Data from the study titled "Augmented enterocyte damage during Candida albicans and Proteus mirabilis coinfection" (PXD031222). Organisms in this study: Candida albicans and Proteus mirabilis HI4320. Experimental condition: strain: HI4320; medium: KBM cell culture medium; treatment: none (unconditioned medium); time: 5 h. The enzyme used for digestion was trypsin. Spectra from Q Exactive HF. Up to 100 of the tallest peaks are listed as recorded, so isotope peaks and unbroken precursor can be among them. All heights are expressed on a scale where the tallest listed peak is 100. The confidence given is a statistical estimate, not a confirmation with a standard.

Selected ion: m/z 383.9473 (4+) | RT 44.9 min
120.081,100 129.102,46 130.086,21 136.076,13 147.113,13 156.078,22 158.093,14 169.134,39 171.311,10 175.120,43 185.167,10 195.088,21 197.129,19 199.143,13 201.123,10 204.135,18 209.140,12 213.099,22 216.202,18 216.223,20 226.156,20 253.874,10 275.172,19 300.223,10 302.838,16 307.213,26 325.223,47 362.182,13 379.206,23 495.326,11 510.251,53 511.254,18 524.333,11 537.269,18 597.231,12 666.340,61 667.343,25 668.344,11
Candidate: KPVIGC[Carbamidomethyl]FGHFDAGK - secure
Modified residues: carbamidomethylation on C6
Chemical formula: C70H105N19O18S
Calculated monoisotopic mass: 1531.7606 Da
Precursor mass error: -0.3 ppm
Species: Proteus mirabilis
Measured neutral mass: 1531.760 Da
Order not shown by the fragments: K1-P2, I4-G5, C6-H9, F10-D11
Peak identities: y1 (147.113), y2 (204.135), y3 (275.172), y5 (537.269), b2 (226.156), b3 (325.223), b5 (495.326), y1-H2O (129.102), y1-NH3 (130.086), b3-H2O (307.213), immonium F (120.081)